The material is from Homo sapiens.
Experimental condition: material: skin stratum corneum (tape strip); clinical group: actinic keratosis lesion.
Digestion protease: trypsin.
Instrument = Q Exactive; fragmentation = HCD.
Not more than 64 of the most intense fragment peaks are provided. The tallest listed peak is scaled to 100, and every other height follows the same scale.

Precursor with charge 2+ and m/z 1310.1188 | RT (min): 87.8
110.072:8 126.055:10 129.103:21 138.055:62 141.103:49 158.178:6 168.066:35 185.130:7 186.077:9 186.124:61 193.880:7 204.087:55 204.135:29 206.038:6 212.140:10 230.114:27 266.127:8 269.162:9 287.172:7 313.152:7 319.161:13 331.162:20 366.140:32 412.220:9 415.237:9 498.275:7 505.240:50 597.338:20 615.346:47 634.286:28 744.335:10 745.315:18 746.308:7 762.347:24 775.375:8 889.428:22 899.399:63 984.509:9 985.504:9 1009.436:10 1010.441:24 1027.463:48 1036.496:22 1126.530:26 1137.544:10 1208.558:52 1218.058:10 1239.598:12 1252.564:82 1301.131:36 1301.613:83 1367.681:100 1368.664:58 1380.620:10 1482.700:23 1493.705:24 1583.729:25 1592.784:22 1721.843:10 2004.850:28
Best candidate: [Carbamidomethyl]-KTQTVC[Carbamidomethyl]NFTDGALVQHQEWDGK
Certainty: 65%
Competing matches: K[Carbamidomethyl]TQTVC[Carbamidomethyl]NFTDGALVQHQEWDGK (confidence 5%); something else (confidence 30%)
Interpreted peaks under the best match: {"immonium H": 110.072, "y1-H2O": 129.103, "internal AL": 185.130, "b1": 186.124, "y2": 204.135, "internal TQ": 230.114, "internal QH": 266.127, "b2-H2O": 269.162, "b2": 287.172, "internal TQT-H2O": 313.152, "y3": 319.161, "internal TQT": 331.162, "b3": 415.237, "b4-H2O": 498.275, "y4": 505.240, "b5-H2O": 597.338, "b5": 615.346, "y5": 634.286, "y6-H2O": 744.335, "y6-NH3": 745.315, "y6": 762.347, "b6": 775.375, "b7": 889.428, "y7": 899.399, "y8-H2O": 1009.436, "y8-NH3": 1010.441, "y8": 1027.463, "b8": 1036.496, "y9": 1126.530, "b9": 1137.544, "b20²⁺": 1208.558, "y10": 1239.598, "b10": 1252.564, "prec-H2O²⁺": 1301.131, "prec-NH3²⁺": 1301.613, "y12": 1367.681, "b12": 1380.620, "y13": 1482.700, "b13": 1493.705, "y14": 1583.729, "b14": 1592.784, "y17": 2004.850}